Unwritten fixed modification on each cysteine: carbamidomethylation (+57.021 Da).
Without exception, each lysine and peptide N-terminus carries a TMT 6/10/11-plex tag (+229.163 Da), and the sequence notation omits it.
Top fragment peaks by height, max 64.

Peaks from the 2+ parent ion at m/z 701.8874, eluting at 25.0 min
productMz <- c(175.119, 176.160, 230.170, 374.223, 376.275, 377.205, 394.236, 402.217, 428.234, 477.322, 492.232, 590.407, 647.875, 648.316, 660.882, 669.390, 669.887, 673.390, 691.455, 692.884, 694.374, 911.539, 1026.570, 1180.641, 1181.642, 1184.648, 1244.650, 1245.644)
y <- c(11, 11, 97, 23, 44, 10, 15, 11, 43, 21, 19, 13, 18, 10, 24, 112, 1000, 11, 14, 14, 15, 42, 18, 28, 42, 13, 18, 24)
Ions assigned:
376.275,y1 +K
477.322,y2 +T
590.407,y3 +L
691.455,y4 +T
911.539,y6 +GY
1026.570,y7 +D
377.205,b1 +M(+15.99)
492.232,b2 +D
428.234,b2-CH4SO
648.316,b4-CH4SO
669.887,precursor-CH4SO^2+
692.884,precursor-H2O^2+
230.170,whole tag
Call: M(+15.99)DGYTLTK
Confidence: 90%
Other possibilities: nothing close
Elemental formula: C56[13C]8H105N11[15N]2O19S
Mass error: +1.6 ppm
Explained intensity: 78%
Cleavages seen: 6 of 7
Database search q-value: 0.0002
Neutral mass: 1401.760 Da

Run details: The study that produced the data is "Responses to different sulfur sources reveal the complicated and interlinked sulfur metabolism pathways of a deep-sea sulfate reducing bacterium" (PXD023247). The origin of the sample is Oceanidesulfovibrio marinus. The proteins were cleaved with trypsin. For these measurements the instrument was Q Exactive Plus and fragmentation was done by HCD.